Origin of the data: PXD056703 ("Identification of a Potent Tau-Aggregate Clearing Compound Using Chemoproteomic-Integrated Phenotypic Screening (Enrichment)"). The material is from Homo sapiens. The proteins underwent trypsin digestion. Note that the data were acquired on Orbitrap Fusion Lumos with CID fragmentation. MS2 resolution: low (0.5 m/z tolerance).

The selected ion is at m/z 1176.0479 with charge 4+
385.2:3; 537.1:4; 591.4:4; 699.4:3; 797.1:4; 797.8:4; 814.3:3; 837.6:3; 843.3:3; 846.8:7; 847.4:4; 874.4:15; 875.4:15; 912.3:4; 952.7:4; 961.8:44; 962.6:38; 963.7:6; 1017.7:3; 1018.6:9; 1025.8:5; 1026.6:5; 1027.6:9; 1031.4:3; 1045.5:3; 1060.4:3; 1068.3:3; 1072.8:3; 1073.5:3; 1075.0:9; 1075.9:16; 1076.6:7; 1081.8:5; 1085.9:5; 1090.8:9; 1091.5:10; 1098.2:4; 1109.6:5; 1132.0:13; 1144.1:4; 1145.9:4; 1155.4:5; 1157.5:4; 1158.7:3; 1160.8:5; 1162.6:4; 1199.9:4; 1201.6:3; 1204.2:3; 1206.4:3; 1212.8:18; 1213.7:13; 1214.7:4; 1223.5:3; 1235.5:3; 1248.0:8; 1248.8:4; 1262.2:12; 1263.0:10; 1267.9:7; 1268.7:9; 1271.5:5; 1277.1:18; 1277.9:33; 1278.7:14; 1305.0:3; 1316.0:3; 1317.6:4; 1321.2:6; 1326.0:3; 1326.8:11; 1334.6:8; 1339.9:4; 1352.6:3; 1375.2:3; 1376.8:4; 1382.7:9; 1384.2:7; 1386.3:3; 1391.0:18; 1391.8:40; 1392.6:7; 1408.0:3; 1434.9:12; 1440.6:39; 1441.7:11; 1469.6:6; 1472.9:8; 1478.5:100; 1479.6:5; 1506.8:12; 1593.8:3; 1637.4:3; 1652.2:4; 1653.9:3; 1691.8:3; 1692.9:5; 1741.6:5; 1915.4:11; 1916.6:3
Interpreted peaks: y3+ (385.2), b8-H2O+ (847.4), y8+ (874.4), b18++ (1018.6), b19++ (1075.0), y17++ (1090.8), y10-NH3+ (1091.5), y19++ (1212.8), y11+ (1223.5), y20++ (1277.1), y12-H2O+ (1334.6), y12+ (1352.6), y22++ or b24++ (1391.0), y23++ (1440.6), b15+ (1691.8)
Possible peptides:
  FAESTEISELSHNFVMVNLEDEEEPK[TMT6plex]DEDFSPDGGYIPR [0.90]
Modifications: a TMT 6/10/11-plex tag on K26
Elemental formula: C203[13C]4H307N48[15N]O74S
Monoisotopic mass: 4700.1591 Da
Precursor error: +0.7 ppm
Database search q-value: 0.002
Taxon: Homo sapiens
Measured neutral mass: 4700.162 Da
Residues the ladder does not order: F1-V15, V17-N18, D21-E22, E23-D27, D29-S31, P32-Y36, I37-R39